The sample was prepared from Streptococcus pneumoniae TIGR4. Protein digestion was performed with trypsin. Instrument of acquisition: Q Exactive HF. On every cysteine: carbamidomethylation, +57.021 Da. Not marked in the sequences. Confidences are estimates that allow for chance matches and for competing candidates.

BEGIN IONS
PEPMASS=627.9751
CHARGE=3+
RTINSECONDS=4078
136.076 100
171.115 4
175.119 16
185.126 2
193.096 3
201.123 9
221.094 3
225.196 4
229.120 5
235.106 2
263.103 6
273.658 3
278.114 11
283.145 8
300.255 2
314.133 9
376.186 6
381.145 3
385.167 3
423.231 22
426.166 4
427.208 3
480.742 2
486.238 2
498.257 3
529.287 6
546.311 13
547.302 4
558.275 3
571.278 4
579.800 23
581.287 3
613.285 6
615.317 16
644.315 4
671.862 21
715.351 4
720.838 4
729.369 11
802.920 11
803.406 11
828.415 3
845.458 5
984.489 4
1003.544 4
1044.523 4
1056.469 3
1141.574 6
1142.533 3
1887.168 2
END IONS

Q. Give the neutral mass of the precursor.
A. The calculation (m/z − 1.00728) × 3 returns 1880.903 Da.

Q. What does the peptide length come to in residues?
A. Peptide length = 17 residues.

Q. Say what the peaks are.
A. y1 = 175.12, y4 = 546.31, y4(2+) = 273.66, y7 = 845.46, y7(2+) = 423.23, y8(2+) = 480.74, y10(2+) = 579.80, y11(2+) = 615.32, y12(2+) = 671.86, y13(2+) = 729.37, y14(2+) = 802.92, b3 = 278.11, y4-17 = 529.29, y5-17 = 644.32, y6-17 = 715.35, y9-17 = 1044.52, y10-17 = 1141.57, y10-17(2+) = 571.28, internal GY-28 = 193.10, internal DL-28 = 201.12, internal GY = 221.09, internal DL = 229.12, internal FD-28 = 235.11, internal FD = 263.10, internal PTD = 314.13, internal FDL = 376.19, internal YFD = 426.17, internal PTDLA = 498.26, internal PTDLAD = 613.29, imm(Y) = 136.08

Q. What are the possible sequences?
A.
1) GGYFDLAPTDLADNTRR	confident, 99%

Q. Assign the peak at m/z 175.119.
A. m/z 175.119 is y1: the last residue (R), charge 1+.

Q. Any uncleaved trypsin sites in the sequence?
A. After R16; 1 in total.

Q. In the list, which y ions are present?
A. y1, y4, y7, y8, y10, y11, y12, y13 and y14.

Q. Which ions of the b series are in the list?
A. b3.